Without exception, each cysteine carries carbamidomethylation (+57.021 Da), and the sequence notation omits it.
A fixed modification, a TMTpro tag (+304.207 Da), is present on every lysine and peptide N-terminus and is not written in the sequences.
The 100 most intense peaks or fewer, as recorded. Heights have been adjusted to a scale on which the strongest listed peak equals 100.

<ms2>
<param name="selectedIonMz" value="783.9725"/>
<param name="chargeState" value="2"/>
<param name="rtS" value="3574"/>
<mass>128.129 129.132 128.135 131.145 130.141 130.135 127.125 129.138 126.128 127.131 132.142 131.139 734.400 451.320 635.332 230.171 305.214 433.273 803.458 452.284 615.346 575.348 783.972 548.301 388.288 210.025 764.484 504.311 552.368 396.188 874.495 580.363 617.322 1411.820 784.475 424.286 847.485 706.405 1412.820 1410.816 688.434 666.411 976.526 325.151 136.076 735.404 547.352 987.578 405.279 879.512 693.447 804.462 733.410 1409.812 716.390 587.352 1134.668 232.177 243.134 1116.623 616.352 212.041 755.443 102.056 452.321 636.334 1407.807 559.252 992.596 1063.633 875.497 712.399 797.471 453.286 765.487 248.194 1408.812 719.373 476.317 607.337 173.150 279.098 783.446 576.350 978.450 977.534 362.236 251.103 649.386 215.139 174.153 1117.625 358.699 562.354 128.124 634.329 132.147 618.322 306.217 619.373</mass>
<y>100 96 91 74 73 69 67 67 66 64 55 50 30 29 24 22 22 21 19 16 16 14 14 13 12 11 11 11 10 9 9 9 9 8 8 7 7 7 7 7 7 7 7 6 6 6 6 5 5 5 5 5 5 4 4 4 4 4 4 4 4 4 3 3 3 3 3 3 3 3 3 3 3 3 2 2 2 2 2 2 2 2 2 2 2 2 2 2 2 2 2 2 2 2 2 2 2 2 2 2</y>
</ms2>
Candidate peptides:
- QAALDALEK, 99%
Chemical formula: C57[13C]14H121N13[15N]4O21
Monoisotopic mass: 1565.9274 Da
Error: +1.9 ppm
Explained intensity: 77%
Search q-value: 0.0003
Observed mass: 1565.930 Da
Stretches of unproven order: none
Assigned peaks: 451.320 y1; 580.363 y2; 693.447 y3; 764.484 y4; 879.512 y5; 992.596 y6; 1063.633 y7; 1134.668 y8; 433.273 b1; 504.311 b2; 575.348 b3; 688.434 b4; 803.458 b5; 874.495 b6; 987.578 b7; 1116.623 b8; 562.354 y2-H2O; 405.279 a1; 476.317 a2; 547.352 a3; 783.972 precursor^2; 102.056 Imm-E; 305.214 whole tag; 126.128 reporter ion; 127.125 reporter ion; 127.131 reporter ion; 128.124 reporter ion; 128.129 reporter ion; 128.135 reporter ion; 129.132 reporter ion; 129.138 reporter ion; 130.135 reporter ion; 130.141 reporter ion; 131.139 reporter ion; 131.145 reporter ion; 132.142 reporter ion; 132.147 reporter ion; 306.217 whole tag M+1; 452.321 y1 M+1; 576.350 b3 M+1; 765.487 y4 M+1; 784.475 precursor^2 M+1; 804.462 b5 M+1; 875.497 b6 M+1; 1117.625 b8 M+1

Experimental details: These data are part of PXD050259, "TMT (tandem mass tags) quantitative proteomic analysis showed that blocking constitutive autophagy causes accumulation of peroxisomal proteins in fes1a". The biological source of the sample is Arabidopsis thaliana. Experimental condition: material: seedlings; medium: MS solid medium. Protein cleavage by trypsin. Instrument used: Q Exactive HF. Fragmentation used: HCD.